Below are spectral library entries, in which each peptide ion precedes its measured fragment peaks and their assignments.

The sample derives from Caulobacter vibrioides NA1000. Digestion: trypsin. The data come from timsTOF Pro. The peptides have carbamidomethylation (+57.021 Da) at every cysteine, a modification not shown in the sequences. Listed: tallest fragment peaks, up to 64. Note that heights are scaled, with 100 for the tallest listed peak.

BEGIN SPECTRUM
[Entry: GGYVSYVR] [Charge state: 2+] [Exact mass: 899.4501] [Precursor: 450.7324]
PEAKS
214.158|2
235.145|9 <internal YV-CO>
251.101|2 <internal SY>
257.154|3
257.162|2 <y2-NH3>
258.164|3
259.656|3
263.139|2 <internal YV>
267.153|1
270.143|1
274.185|2 <y2>
278.114|2 <b3>
288.132|1
295.978|2
301.133|1
302.145|1
322.175|1
339.167|1
349.188|1
350.055|2
351.194|2
368.200|3
385.206|2
387.229|1
391.222|2
402.245|2
421.248|1
426.719|2
437.253|12 <y3>
442.746|2
458.237|1
472.217|2
489.273|2
500.222|1
505.285|1
506.279|2 <y4-H2O>
507.262|3 <y4-NH3>
524.283|100 <y4>
524.301|2
524.397|1
553.343|1
554.312|1
601.337|2
605.337|8 <y5-H2O>
619.320|3
623.350|77 <y5>
623.367|5
632.367|2
638.387|1
673.338|1
689.372|6
690.342|4
722.389|1
786.416|5 <y6>
803.456|1
863.474|1
END SPECTRUM
Est. probability: 0.99

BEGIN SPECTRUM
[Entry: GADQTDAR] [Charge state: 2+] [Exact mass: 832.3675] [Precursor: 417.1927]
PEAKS
244.089|1 <b3>
246.153|13 <y2>
259.157|1
267.091|2
274.117|1
278.127|1
278.558|2
298.142|2
305.059|2
306.126|2
307.659|2
309.119|1
314.134|2
314.605|2
327.097|1
335.577|1
338.607|1
342.215|1
344.163|1 <y3-NH3>
358.173|2
361.187|3 <y3>
361.218|1
362.185|2
364.186|1
365.202|1
371.194|1
389.215|31
389.231|2
399.231|1
407.720|1
429.094|1
440.230|1
453.244|3
462.231|13 <y4>
471.257|2
515.305|1
517.305|8
554.312|2
558.303|3
560.253|1
570.310|2
572.281|2 <y5-H2O>
573.262|8 <y5-NH3>
574.328|13
590.291|11 <y5>
602.223|2
614.337|2
615.331|10
619.267|2
631.351|100
631.357|4
631.379|1
645.319|1
670.279|2
671.252|2
687.307|2 <y6-H2O>
705.317|11 <y6>
707.328|4
730.297|3
743.386|13
743.392|6
760.387|3
761.394|21
832.444|10
END SPECTRUM
Est. probability: 0.99

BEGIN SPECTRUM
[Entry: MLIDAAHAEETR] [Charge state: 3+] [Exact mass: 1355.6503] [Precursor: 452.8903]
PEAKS
217.137|5 <a2>
229.118|4 <internal ID>
258.156|3 <y2-H2O>
276.124|3
276.165|21 <y2>
280.135|5
280.143|3
300.155|9 <internal IDA>
302.167|2
308.132|5
338.148|3 <internal HAE>
342.192|3
342.202|5 <internal LID>
345.180|3
351.177|3 <internal AAHA>
353.179|3
363.170|5
367.175|6
369.192|2
389.674|4
392.194|4
395.169|8 <internal DAAH>
405.203|12 <y3>
407.197|11 <y7++>
409.181|3 <internal AHAE>
425.190|3
438.208|3
456.282|3
466.207|7
467.194|3
480.256|6
494.263|4
499.216|4
508.248|6
516.236|2 <y4-H2O>
517.217|4 <y4-NH3>
518.229|4
534.253|39 <y4>
538.223|5
548.273|3
551.224|6
556.766|10 <y10++>
570.250|3
579.293|3
586.245|3
593.335|3
595.247|3
605.288|100 <y5>
692.382|3
708.317|3
725.325|9 <y6-NH3>
742.347|93 <y6>
752.345|3
813.383|21 <y7>
823.374|3
851.375|3
867.385|4 <y8-NH3>
884.420|16 <y8>
884.426|16
982.421|10 <y9-NH3>
999.450|69 <y9>
1009.441|3
1112.530|22 <y10>
1225.615|9 <y11>
END SPECTRUM
Est. probability: 0.99